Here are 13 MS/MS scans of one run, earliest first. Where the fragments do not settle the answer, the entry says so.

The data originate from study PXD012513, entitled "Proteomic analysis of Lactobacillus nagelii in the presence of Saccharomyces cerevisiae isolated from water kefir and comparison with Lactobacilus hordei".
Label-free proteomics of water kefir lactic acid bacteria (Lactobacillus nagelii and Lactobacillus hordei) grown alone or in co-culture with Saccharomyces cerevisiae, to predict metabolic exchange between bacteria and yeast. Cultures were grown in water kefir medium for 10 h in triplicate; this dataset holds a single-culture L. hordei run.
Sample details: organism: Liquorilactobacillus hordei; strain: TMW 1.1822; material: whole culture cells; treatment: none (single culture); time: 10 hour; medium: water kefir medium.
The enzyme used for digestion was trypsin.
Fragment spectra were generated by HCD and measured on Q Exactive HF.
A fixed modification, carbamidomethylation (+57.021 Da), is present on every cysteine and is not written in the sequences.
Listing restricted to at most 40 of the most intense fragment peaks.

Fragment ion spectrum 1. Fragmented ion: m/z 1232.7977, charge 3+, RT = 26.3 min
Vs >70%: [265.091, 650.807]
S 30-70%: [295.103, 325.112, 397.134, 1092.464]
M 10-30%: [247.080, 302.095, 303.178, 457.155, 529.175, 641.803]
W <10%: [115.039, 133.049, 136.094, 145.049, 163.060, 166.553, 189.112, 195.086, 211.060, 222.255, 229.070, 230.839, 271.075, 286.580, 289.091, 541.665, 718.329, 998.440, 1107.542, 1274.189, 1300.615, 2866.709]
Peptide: no confident match

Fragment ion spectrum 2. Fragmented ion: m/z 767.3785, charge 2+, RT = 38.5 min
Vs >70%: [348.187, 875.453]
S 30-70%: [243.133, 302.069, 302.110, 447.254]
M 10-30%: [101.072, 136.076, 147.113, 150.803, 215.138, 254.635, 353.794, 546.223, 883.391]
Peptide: SSQNEISNQVVSNK (0.90)
Interpreted peaks: 147.113 y1; 348.187 y3; 447.254 y4; 875.453 y8; 546.223 b5; 215.138 internal EI-CO; 243.133 internal EI; 101.072 immonium Q

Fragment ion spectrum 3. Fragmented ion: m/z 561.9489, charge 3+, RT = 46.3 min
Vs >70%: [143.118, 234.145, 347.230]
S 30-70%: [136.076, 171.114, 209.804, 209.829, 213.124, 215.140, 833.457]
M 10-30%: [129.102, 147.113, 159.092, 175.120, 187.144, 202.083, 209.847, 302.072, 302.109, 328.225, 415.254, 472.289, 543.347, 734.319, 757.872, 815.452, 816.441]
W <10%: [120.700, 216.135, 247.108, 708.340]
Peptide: none found

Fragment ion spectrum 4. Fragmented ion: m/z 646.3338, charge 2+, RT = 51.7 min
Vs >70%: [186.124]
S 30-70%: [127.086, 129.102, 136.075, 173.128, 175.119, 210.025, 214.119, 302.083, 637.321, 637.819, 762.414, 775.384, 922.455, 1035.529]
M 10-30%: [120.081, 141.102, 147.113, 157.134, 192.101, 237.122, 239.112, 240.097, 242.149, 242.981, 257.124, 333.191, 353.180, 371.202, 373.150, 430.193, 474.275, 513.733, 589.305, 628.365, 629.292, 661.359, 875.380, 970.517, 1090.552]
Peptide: QQIFWDGNKR (0.90)
Interpreted peaks: 175.119 y1; 474.275 y4; 589.305 y5; 775.384 y6; 922.455 y7; 1035.529 y8; 257.124 b2; 239.112 b2-H2O; 240.097 b2-NH3; 353.180 b3-NH3; 637.321 precursor-H2O 2+; 637.819 precursor-NH3 2+; 120.081 immonium F

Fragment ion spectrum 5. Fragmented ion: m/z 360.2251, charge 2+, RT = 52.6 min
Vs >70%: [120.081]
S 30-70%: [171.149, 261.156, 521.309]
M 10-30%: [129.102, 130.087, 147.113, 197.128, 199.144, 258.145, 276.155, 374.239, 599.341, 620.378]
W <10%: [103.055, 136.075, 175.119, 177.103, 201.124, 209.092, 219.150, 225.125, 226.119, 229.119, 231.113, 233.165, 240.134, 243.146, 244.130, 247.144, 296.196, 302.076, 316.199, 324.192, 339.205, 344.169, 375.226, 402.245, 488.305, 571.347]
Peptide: unassigned

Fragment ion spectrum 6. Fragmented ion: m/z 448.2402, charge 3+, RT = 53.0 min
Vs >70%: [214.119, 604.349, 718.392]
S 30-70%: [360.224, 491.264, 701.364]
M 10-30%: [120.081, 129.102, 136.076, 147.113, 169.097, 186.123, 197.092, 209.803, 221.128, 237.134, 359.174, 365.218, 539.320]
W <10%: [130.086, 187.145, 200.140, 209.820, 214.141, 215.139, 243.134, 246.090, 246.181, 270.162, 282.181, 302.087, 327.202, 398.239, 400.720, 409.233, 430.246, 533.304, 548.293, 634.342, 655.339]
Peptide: none found

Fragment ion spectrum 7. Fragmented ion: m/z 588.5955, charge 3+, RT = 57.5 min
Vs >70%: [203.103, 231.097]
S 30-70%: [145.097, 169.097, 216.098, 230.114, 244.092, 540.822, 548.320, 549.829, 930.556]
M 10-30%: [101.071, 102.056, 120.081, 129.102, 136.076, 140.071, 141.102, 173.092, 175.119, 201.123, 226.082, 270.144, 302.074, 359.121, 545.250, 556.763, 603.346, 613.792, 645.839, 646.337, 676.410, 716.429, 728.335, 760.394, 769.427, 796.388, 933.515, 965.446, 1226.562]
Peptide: no confident match

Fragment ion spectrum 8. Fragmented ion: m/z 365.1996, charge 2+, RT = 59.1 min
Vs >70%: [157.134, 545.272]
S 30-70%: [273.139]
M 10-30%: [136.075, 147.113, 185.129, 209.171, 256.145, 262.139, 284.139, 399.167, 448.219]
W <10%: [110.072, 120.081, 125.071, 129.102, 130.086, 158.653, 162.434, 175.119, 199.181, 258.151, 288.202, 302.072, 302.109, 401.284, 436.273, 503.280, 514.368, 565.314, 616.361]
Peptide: no peptide assigned

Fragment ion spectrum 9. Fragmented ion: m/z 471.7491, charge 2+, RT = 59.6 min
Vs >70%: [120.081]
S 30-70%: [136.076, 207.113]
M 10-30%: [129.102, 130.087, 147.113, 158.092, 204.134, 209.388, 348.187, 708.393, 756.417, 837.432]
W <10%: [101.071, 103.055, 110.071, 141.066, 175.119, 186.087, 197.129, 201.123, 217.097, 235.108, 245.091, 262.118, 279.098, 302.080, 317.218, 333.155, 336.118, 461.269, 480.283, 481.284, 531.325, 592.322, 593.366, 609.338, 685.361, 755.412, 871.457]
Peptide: AYYDLIGK (0.85); else anything else (0.15)
Interpreted peaks: 147.113 y1; 204.134 y2; 317.218 y3; 708.393 y6; 871.457 y7; 235.108 b2; 129.102 y1-H2O; 130.087 y1-NH3; 217.097 b2-H2O; 207.113 a2; 136.076 immonium Y

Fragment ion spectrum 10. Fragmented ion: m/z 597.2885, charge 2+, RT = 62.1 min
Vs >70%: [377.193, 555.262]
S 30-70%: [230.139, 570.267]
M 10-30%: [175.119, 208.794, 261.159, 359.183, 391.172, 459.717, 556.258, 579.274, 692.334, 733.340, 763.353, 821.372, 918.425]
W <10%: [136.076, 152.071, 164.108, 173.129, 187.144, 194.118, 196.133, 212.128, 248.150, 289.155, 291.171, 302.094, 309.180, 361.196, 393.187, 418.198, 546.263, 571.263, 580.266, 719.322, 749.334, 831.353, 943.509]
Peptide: no reliable match

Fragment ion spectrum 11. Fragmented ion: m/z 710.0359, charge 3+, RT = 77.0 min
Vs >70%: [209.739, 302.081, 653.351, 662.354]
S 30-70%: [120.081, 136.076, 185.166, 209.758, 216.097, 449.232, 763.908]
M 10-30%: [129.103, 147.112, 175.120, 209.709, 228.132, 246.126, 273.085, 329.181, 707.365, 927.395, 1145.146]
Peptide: no peptide assigned

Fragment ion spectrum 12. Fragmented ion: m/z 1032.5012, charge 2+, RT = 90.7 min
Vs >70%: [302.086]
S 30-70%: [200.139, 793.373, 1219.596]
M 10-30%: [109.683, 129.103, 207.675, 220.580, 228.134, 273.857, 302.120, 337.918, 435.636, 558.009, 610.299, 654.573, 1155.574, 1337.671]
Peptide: unidentified

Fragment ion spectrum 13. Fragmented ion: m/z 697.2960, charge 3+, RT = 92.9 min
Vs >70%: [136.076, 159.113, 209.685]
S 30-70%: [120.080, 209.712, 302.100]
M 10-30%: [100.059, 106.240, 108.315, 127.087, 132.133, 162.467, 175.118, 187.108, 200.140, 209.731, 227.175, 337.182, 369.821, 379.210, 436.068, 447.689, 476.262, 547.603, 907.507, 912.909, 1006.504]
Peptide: no confident match